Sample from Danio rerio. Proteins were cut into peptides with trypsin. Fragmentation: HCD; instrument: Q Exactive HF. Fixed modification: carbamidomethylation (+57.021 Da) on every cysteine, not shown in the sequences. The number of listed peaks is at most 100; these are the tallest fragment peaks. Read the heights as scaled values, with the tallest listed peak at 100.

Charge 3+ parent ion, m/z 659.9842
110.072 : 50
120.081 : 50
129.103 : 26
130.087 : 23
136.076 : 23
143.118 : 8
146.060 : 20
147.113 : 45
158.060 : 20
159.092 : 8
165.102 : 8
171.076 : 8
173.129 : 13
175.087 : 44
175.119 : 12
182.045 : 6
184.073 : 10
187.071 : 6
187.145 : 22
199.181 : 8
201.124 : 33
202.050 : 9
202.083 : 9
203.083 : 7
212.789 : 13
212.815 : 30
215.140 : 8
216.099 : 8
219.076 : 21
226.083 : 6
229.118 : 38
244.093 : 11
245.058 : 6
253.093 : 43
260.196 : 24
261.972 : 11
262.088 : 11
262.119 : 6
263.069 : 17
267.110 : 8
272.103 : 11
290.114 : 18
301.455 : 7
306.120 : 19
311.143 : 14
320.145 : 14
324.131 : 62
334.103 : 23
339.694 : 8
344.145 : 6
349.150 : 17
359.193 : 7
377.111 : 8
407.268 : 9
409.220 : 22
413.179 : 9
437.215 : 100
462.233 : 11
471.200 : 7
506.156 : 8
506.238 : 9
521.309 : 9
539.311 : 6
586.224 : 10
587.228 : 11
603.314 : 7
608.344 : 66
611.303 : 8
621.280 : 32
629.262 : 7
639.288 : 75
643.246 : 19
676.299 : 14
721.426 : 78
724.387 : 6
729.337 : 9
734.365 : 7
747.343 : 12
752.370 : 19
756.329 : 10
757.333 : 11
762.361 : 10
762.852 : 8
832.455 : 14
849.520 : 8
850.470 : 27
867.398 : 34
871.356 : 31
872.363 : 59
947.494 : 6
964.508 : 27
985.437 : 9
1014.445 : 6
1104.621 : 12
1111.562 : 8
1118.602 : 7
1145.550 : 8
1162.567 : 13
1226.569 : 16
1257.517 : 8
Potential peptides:
1. HDALW(ox)IDM(ox)NEISNFIK, probability 90%
Mods: oxidation on W5 and oxidation on M8 | Molecular formula: C88H132N22O28S | Mass error: +0.3 ppm | Cleavages seen: 14 of 15 | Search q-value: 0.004 | From protein: Sucrase-isomaltase, intestinal (si, A0AC58HWA7) | Protein positions: 486-501
Assignments:
b4	437.22
y6	721.43
b5	639.29
y5	608.34
b3	324.13
Imm-H	110.07
Imm-F	120.08
y1	147.11
b2	253.09
int ID	229.12
b7	867.40
int IS	201.12
b5-H2O	621.28
y7	850.47
y8	964.51
y1-H2O	129.10
y2	260.20
y1-NH3	130.09
a4	409.22
b6	752.37
b3-H2O	306.12
int SNF	349.15
int DM(ox)	263.07
y10	1226.57
y7-H2O	832.46
b5-H2O++	311.14
b5++	320.15
int IS-CO	173.13
y10-CH4SO	1162.57
int M(ox)N	262.09
int NE	244.09
int ISNF	462.23
y12-H2O++	762.36
int SN-H2O	184.07
y3	407.27
int SN	202.08
y4	521.31
y12-NH3++	762.85
int DM(ox)NE	506.16
int NE-CO	216.10
int DM(ox)N	377.11
y9	1111.56
Imm-W	159.09
b10	1257.52
b6-H2O	734.37
b10++	629.26
y8-NH3	947.49
int NE-H2O	226.08
int DA	187.07
b8	1014.45
int NF	262.12